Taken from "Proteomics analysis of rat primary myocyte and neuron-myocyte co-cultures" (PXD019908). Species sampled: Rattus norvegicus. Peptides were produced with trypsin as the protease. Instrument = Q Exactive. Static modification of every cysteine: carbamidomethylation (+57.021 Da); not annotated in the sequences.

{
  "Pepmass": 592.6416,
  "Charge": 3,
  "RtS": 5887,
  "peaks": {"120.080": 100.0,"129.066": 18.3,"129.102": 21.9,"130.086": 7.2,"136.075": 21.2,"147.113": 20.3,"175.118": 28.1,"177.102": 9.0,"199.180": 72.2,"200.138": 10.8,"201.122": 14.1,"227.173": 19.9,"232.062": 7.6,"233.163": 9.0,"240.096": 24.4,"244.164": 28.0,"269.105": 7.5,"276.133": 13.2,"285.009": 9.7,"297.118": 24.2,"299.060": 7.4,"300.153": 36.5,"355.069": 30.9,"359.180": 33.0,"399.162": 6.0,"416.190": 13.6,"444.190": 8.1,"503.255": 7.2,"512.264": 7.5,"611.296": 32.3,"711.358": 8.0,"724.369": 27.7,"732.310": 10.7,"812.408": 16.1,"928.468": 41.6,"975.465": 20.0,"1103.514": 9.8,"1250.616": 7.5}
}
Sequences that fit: {"IIADIFQYTAQHMPK": "very high"}
Theoretical neutral mass: 1774.9076 Da
Error: -2.6 ppm
Bonds covered: 9 of 14
Species: Rattus norvegicus
Measured neutral mass: 1774.903 Da
Residues the ladder does not order: A3-I5, A10-Q11, H12-M13
Marked peaks: 120.08: Imm-F, 129.10: y1-H2O, 130.09: y1-NH3, 136.08: Imm-Y, 147.11: y1, 199.18: a2, 227.17: b2, 244.16: y2, 269.11: internal-HM, 276.13: internal-FQ, 300.15: internal-IAD, 512.26: y4, 711.36: y6, 812.41: y7, 975.47: y8, 1103.51: y9, 1250.62: y10